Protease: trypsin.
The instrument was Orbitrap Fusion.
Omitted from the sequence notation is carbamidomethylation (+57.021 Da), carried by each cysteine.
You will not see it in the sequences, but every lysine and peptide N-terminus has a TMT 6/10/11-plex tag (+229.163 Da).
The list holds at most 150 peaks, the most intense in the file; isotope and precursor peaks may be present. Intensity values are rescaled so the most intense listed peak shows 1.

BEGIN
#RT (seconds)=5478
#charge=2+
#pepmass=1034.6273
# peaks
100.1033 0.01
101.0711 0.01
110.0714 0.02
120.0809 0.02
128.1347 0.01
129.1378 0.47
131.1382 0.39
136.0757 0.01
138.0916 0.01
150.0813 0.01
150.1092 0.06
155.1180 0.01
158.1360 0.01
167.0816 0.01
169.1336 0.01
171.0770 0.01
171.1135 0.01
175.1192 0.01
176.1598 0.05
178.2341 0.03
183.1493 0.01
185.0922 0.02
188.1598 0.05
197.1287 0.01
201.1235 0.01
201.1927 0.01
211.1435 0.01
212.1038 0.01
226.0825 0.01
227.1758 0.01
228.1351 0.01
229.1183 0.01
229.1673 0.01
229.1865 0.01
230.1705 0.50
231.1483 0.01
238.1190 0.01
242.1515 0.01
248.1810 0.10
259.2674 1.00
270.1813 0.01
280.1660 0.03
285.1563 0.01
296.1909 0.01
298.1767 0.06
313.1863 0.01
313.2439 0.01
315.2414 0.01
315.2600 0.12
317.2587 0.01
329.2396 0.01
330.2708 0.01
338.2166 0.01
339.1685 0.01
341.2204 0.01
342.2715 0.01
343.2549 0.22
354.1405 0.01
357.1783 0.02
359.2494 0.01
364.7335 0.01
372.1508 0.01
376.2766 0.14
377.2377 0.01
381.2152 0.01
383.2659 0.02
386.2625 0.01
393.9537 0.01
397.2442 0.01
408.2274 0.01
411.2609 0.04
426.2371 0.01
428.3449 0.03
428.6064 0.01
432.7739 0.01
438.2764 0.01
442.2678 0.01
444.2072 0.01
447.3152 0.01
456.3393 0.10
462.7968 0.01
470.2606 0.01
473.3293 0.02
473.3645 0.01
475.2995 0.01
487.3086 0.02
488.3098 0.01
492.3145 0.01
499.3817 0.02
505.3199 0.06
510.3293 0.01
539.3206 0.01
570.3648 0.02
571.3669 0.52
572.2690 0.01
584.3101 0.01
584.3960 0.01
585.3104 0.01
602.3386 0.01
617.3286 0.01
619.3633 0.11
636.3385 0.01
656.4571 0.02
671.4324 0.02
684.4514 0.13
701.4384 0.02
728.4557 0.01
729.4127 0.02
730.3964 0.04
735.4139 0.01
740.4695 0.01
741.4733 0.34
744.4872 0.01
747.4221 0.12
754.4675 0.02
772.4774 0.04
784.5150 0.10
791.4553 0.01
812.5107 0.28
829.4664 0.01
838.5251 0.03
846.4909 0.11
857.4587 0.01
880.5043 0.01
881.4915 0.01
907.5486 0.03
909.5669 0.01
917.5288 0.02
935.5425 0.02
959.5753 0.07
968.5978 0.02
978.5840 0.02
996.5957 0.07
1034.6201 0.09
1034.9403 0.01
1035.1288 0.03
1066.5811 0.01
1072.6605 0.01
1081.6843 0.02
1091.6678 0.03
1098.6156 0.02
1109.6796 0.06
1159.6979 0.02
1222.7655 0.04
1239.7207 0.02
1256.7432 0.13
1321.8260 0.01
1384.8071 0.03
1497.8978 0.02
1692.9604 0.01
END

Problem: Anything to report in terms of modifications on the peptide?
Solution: No modification to report.

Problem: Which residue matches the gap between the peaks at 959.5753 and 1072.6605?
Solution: Between the peaks lies a gap of 113.0852, matching leucine or isoleucine (L/I), for which the residue mass is 113.0841.

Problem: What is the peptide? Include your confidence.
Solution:
1) LLDLGAPSIIVQNEK [very strong]

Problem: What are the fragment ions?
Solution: 101.07 = imm. Q, 128.13 = reporter, 129.14 = reporter, 131.14 = reporter, 167.08 = internal-PS-H2O, 171.11 = internal-LG, 185.09 = internal-PS, 201.12 = internal-SI, 227.18 = internal-II, 228.14 = internal-VQ, 229.12 = internal-LD, 230.17 = cleaved tag, 242.15 = internal-LGA, 280.17 = internal-PSI-H2O, 298.18 = internal-PSI, 315.26 = a1, 341.22 = internal-IVQ, 343.25 = b1, 354.14 = internal-QNE-H2O, 357.18 = internal-DLGA, 359.25 = y1-NH3, 372.15 = internal-QNE, 376.28 = y1, 411.26 = internal-PSII, 428.34 = a2, 456.34 = b2, 487.31 = y2-H2O, 488.31 = y2-H2O M+1, 505.32 = y2, 510.33 = internal-PSIIV, 571.37 = b3, 602.34 = y3-NH3, 619.36 = y3, 656.46 = a4, 684.45 = b4, 729.41 = y4-H2O, 730.40 = y4-NH3, 741.47 = b5, 747.42 = y4, 784.52 = a6, 812.51 = b6, 829.47 = y5-NH3, 846.49 = y5, 909.57 = b7, 959.58 = y6, 968.60 = a8, 978.58 = b8-H2O, 996.60 = b8, 1072.66 = y7, 1081.68 = a9, 1091.67 = b9-H2O, 1109.68 = b9, 1159.70 = y8, 1222.77 = b10, 1239.72 = y9-NH3, 1256.74 = y9, 1321.83 = b11, 1384.81 = y11, 1497.90 = y12

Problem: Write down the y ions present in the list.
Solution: y1, y2, y3, y4, y5, y6, y7, y8, y9, y11 and y12.

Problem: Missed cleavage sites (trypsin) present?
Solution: Missed cleavages: none.